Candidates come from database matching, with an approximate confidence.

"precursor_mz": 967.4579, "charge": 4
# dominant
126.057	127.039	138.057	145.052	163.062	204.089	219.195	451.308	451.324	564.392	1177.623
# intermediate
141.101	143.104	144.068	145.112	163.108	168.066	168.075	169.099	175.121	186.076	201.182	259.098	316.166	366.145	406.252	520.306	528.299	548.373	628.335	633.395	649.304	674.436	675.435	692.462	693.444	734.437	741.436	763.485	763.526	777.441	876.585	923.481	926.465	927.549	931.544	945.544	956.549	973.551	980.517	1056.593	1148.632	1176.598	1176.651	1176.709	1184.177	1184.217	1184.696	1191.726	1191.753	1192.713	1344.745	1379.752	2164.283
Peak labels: y1 at 451.324, y2 at 564.392, y3 at 692.462, y4 at 763.485, y5 at 876.585, y8 at 1191.753, b2 at 520.306, b3 at 633.395, b5 at 777.441, b7 at 973.551, y3-NH3 at 675.435, b7-NH3 at 956.549, HexNAc fragment at 138.057, HexNAc fragment at 144.068, HexNAc-2H2O at 168.066, HexNAc-H2O at 186.076, HexNAc at 204.089, HexHexNAc at 366.145, Y1(2+) at 1184.177, Y0 at 2164.283, int(PA-CO) at 141.101, int(PA) at 169.099, int(PAF) at 316.166
Best match: (itraq8)-TNISGPVPAFLAQLK(itraq8) plus an N-glycan near 1703 Da; its composition is open
Match probability: 90%

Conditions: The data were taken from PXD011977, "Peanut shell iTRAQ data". Taxonomy: Arachis hypogaea. Protease used: trypsin. The measurements were made on TripleTOF 5600.